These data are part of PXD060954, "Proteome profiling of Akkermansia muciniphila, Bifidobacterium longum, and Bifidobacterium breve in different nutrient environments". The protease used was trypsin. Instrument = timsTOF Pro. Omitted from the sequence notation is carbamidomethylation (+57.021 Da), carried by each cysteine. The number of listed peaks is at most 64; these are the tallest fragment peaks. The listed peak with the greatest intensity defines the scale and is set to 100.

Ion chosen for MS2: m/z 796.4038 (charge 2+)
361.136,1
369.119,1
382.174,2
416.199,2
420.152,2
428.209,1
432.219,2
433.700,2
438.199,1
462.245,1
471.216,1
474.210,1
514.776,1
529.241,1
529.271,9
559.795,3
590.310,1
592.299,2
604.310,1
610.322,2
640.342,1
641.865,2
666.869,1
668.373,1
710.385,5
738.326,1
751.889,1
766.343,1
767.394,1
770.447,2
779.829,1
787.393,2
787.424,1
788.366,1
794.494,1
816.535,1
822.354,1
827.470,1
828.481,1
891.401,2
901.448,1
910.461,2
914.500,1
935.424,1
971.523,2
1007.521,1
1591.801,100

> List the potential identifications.
1) GDSITFGSGLKPGEAR [99%]

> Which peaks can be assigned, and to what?
mz,ion
1591.80,prec
529.27,y5
710.39,y14^2
559.80,y11^2
787.39,prec-H2O^2
971.52,y10
610.32,y12^2
770.45,y7
432.22,y4
666.87,y13^2
640.34,y6-NH3
914.50,y9
822.35,b9
827.47,y8

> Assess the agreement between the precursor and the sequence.
The error is -4.5 ppm relative to the theoretical m/z of 796.4074.

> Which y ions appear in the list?
y4, y5, y7, y8, y9, y10, y11, y12, y13 and y14.

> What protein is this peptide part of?
Lipolytic protein G-D-S-L family (Amuc_0455, B2UNI1), residues 31 to 46.

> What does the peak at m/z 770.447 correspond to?
m/z 770.447, ion y7, the last 7 residues (LKPGEAR), charge 1+.